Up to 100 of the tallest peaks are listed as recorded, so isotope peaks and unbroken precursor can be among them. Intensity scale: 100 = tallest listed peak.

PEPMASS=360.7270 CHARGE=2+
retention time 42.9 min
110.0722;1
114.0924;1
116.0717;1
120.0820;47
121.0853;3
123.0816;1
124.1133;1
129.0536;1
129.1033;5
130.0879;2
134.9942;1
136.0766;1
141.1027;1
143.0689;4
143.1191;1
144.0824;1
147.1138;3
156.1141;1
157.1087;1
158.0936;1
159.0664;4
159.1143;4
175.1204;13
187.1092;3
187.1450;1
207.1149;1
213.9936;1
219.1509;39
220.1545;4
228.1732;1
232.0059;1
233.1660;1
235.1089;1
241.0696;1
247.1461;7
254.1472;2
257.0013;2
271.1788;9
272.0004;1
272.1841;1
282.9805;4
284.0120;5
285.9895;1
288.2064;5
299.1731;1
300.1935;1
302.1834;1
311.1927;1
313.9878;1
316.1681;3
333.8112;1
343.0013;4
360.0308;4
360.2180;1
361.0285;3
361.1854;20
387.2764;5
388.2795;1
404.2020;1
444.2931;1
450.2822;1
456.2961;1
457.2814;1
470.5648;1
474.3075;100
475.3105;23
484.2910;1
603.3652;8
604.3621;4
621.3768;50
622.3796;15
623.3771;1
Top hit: VFSVLR, probability 99%
Intensity explained: 80%; Measured neutral mass: 719.439 Da
Assignments:
y4: 474.31
y5: 621.38
immonium F: 120.08
a2: 219.15
y4 iso1: 475.31
y5 iso1: 622.38
y1: 175.12
y2-NH3: 271.18
y5-H2O: 603.37
b2: 247.15
y3: 387.28
y2: 288.21
a2 iso1: 220.15
int(SV-CO): 159.11
immonium F iso1: 121.09
b3-H2O: 316.17
int(SV): 187.11
y1-NH3: 158.09
int(FS-CO): 207.11
y4-NH3: 457.28
y4-H2O: 456.30
int(FS): 235.11
y5 iso2: 623.38
y5++: 311.19
y3 iso1: 388.28
int(SVL): 300.19
y5-H2O++: 302.18
y2-NH3 iso1: 272.18
y1-H2O: 157.11

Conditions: Organism: Homo sapiens. Digestion of the proteins employed trypsin. For these spectra the fragmentation method was HCD.